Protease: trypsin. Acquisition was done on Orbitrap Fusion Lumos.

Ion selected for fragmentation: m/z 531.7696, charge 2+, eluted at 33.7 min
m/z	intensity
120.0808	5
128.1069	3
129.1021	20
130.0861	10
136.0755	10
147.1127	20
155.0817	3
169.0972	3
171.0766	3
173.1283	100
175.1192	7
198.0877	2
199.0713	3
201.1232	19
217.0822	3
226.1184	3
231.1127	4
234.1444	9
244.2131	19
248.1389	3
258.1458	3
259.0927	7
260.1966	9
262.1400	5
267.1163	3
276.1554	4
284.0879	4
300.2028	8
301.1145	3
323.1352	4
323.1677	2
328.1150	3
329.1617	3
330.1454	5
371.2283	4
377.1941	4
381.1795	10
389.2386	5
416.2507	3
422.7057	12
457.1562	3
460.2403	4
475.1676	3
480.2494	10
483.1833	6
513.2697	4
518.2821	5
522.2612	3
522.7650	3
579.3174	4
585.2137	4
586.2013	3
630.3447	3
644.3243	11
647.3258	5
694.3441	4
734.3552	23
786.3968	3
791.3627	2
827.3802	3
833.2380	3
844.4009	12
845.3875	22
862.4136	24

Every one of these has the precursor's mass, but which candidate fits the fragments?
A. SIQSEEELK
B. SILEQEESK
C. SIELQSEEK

Option A. Matches (b and y ions) = 8 for A, 4 for B and 4 for C.

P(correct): 99%
Marked peaks:
- 173.1283: a2
- 862.4136: y7
- 734.3552: y6
- 845.3875: y7-NH3
- 129.1021: y1-H2O
- 147.1127: y1
- 201.1232: b2
- 422.7057: y7-H2O^2+
- 844.4009: y7-H2O
- 130.0861: y1-NH3
- 260.1966: y2
- 259.0927: internal EE
- 647.3258: y5
- 518.2821: y4
- 389.2386: y3
- 371.2283: y3-H2O
- 199.0713: internal SE-H2O
- 522.7650: p-H2O^2+
- 217.0822: internal SE
- 475.1676: internal SEEE